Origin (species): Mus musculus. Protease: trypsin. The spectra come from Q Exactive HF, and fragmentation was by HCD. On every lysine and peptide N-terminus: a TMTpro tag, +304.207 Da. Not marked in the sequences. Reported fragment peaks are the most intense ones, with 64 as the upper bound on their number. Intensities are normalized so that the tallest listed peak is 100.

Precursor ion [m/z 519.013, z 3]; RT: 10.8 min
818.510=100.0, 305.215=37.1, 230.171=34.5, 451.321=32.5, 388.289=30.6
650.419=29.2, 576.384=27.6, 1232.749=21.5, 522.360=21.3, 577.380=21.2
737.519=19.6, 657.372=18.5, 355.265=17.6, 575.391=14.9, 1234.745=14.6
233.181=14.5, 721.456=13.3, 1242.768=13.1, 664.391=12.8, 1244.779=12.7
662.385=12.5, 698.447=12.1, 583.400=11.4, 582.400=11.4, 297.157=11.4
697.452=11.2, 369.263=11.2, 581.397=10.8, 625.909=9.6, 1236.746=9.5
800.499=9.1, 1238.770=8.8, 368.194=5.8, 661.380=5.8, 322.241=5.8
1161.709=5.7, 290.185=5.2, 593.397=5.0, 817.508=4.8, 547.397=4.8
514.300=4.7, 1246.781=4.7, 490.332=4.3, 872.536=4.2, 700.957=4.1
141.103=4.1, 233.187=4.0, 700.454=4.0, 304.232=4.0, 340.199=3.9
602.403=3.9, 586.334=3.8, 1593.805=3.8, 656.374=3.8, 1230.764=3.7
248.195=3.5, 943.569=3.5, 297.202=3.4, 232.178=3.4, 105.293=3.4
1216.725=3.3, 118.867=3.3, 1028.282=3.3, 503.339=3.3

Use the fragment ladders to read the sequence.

A neutral mass of 1554.017 Da follows from the precursor at m/z 519.013 with charge 3+.

The y series goes from the C-terminus, and its starting value is water plus a proton (19.018):
y1 451.321: +432.303 = K(+304.21)
y2 522.360: +71.039 = A
y3 593.397: +71.037 = A
y4 650.419: +57.022 = G
y5 721.456: +71.037 = A
y6 818.510: +97.054 = P
From the final y ion to the full peptide (MH+): 736.51 = K(+304.21) with the terminal +304.21

The peptide that matches is KPAGAAK, with a calculated mass of 1554.007 Da.

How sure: 99%
Marked peaks: y6 (818.51), whole tag (305.22), y1 (451.32), y4 (650.42), y2 (522.36), b1 (737.52), y5 (721.46), int PAGA (297.16), b1^2 (369.26), int PAGAA (368.19), y3 (593.40), y3^2 (297.20)